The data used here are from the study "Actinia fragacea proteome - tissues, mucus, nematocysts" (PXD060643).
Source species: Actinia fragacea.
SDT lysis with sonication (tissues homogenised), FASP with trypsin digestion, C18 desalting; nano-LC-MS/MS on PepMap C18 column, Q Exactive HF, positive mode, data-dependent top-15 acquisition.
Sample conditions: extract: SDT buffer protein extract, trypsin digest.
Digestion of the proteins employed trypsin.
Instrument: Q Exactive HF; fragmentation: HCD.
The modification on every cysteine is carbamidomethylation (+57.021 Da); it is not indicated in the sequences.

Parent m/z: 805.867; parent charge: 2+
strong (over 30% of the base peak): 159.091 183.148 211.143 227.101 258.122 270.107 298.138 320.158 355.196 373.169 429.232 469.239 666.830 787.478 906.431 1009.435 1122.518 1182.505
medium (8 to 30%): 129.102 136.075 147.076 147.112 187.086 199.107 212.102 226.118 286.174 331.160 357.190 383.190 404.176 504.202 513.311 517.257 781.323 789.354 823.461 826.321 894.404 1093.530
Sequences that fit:
1. AWVAGGHCQTNPEAL, outside chance
Neutral mass: 1609.719 Da
Interpreted peaks:
| m/z | ion |
|---|---|
| 159.09 | Imm-W |
| 258.12 | b2 |
| 298.14 | int(PEA) |
| 331.16 | b7-H2O^2 |
| 357.19 | b3 |
| 429.23 | y4 |
| 1182.51 | b11 |